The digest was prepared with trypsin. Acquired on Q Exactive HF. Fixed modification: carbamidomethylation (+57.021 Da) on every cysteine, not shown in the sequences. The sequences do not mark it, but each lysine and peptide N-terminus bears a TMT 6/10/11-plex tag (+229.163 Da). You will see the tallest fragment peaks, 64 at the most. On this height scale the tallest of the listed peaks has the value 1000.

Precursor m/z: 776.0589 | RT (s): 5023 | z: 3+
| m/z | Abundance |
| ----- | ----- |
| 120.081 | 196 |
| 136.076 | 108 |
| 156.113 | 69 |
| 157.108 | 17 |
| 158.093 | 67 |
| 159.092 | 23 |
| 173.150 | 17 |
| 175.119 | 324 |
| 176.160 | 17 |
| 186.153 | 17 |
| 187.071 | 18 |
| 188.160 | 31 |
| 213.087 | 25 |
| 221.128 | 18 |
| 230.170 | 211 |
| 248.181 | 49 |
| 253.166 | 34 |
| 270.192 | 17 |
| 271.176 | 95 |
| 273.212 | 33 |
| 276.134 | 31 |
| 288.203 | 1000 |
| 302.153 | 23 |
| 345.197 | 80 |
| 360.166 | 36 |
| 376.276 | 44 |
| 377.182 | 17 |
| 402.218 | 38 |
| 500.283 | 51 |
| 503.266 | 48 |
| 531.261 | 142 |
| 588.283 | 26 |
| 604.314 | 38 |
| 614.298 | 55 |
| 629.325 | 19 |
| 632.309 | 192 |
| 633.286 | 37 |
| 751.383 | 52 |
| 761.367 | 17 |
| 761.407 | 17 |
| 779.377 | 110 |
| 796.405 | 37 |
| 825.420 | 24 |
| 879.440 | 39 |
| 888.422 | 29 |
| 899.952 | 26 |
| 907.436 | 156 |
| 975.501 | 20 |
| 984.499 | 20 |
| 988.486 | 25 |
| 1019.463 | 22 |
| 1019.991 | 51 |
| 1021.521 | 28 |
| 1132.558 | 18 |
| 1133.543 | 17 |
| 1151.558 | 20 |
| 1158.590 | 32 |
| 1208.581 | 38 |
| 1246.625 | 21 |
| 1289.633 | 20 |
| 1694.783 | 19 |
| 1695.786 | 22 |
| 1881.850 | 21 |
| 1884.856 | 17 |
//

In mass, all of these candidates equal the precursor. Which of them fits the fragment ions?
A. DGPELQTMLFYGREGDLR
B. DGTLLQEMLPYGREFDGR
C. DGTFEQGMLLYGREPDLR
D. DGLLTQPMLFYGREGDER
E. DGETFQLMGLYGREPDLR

Answer: E (DGETFQLMGLYGREPDLR). Matched b and y ions per candidate: 5 for A, 5 for B, 11 for C, 4 for D and 13 for E.

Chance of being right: 99%
Annotated peaks: imm F at 120.081, imm Y at 136.076, y1-H2O at 157.108, y1-NH3 at 158.093, y1 at 175.119, int GE at 187.071, int PD at 213.087, cleaved tag at 230.170, y2-H2O at 270.192, y2-NH3 at 271.176, int FQ at 276.134, y2 at 288.203, int LMG at 302.153, b1 at 345.197, int TFQ at 377.182, b2 at 402.218, y4 at 500.283, b3 at 531.261, a4 at 604.314, b4-H2O at 614.298, y5 at 629.325, b4 at 632.309, a5 at 751.383, b5-H2O at 761.367, b5 at 779.377, y7-NH3 at 825.420, a6 at 879.440, b6 at 907.436, y8-NH3 at 988.486, b16 2+ at 1019.991, b8-H2O at 1133.543, b8 at 1151.558, y10-NH3 at 1158.590, b9 at 1208.581, y11-NH3 at 1289.633